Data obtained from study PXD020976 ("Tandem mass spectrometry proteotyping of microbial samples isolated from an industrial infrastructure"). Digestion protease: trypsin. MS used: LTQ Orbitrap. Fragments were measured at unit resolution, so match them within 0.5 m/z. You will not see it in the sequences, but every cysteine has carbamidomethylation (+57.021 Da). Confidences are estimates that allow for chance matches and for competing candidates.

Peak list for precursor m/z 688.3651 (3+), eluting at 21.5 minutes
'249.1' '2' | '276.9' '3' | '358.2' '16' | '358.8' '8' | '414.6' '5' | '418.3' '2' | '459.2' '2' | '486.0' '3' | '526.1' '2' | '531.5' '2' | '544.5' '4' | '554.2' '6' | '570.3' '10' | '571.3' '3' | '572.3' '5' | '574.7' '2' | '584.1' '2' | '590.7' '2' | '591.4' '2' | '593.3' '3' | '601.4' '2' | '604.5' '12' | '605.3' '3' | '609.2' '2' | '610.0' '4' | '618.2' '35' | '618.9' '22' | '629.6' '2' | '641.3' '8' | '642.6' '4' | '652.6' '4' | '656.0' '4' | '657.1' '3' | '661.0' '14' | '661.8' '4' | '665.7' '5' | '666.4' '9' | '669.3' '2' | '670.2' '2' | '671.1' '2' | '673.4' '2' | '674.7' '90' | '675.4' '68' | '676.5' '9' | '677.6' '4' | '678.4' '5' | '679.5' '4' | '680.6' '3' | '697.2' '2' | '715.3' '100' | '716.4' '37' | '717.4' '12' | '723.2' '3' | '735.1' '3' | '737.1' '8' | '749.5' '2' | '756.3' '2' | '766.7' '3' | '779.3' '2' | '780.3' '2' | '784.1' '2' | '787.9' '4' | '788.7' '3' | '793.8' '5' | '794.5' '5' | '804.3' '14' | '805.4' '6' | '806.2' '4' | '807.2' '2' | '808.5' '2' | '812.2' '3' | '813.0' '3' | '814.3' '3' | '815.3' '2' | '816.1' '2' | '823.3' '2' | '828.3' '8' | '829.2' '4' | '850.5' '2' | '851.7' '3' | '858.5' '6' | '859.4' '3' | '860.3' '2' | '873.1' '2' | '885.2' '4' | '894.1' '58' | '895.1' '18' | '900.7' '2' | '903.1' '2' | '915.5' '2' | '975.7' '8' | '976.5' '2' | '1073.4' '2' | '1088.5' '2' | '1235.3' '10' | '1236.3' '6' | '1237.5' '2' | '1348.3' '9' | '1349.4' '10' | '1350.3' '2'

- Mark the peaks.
  618.2 y6
715.3 y7 +P
358.2 y7^2+
828.3 y8 +L
737.1 y13^2+
793.8 y14^2+ +N
858.5 y15^2+ +E
894.1 y16^2+ +A
975.7 y17^2+ +Y
276.9 b2 +IY
1235.3 b10
1348.3 b11 +L
674.7 b11^2+
723.2 b12^2+ +P
766.7 b13^2+ +S
697.2 y7-18
716.4 y7 isotope
829.2 y8 isotope
1236.3 b10 isotope

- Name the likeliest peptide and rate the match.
  1. IYAENPERDFLPSIGTLK [0.99]

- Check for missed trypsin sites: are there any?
  1 in total, after R8.

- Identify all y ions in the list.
  y6, y7, y8, y13, y14, y15, y16 and y17.

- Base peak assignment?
  m/z 715.3: y7, the last 7 residues (PSIGTLK), charge 1+.